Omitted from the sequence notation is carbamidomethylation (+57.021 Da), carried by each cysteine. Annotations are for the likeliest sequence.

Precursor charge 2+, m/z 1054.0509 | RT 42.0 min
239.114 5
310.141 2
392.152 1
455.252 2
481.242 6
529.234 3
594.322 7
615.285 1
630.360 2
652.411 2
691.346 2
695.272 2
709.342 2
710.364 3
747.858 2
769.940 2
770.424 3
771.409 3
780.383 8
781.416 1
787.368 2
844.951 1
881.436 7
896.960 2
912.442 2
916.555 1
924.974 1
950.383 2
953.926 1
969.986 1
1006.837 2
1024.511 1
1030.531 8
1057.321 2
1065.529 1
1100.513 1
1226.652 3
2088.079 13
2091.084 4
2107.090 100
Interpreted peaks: 1030.531: y9 | 1226.652: y11 +PV | 239.114: b2 +TH | 481.242: b4 +EI | 594.322: b5 +I | 709.342: b6 +D | 780.383: b7 +A | 881.436: b8 +T | 896.960: b16++ | 691.346: b6-H2O | 2107.090: p
ID: THEIIDATPVPDWAFVAPK
ID confidence: 90%
Also possible: nothing close
Modified residues: none
Precursor error: +4.1 ppm
Intensity explained: 70%
Cleavages seen: 8 of 18
Taxon: Caulobacter vibrioides
Neutral mass: 2106.087 Da
Stretches of unproven order: T1-H2, E3-I4, P9-V10, P11-V16, A17-K19

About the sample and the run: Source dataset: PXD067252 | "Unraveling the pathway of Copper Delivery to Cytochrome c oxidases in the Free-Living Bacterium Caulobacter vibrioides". Sample species: Caulobacter vibrioides NA1000. The sample: strain: NA1000; material: whole cells. Peptides were produced with trypsin as the protease. Mass spectrometer used: timsTOF Pro.